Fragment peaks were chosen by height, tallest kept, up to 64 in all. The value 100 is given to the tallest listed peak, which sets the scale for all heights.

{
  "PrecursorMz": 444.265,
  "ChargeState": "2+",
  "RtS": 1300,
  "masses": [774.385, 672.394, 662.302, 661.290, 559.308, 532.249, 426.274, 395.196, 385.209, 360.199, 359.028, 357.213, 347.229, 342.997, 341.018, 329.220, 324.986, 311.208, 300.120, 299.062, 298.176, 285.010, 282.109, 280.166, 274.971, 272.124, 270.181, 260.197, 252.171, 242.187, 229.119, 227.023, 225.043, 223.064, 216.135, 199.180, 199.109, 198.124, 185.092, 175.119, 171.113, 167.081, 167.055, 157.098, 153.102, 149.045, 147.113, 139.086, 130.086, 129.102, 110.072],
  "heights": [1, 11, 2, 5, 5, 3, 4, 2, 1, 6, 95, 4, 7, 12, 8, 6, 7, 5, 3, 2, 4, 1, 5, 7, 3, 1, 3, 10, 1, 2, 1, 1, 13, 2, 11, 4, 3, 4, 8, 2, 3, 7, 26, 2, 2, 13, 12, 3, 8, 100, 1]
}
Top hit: SKIDPSLK (99%)
PTMs: none
Chemical formula: C39H70N10O13
Backbone bonds with an ion: 5 of 7
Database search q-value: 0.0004
Precursor neutral mass: 886.515 Da
Order taken from the database: S1-K2, D4-P5
Labelled peaks:
129.102,y1-H2O
130.086,y1-NH3
147.113,y1
198.124,b2-H2O
199.109,b2-NH3
216.135,b2
242.187,y2-H2O
260.197,y2
311.208,b3-H2O
329.220,b3
347.229,y3
426.274,y4-H2O
559.308,y5
672.394,y6

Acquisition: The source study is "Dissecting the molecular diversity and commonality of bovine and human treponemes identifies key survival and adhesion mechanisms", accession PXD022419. The sample: material: cell pellet. The protease used was trypsin. The instrument used was Q Exactive.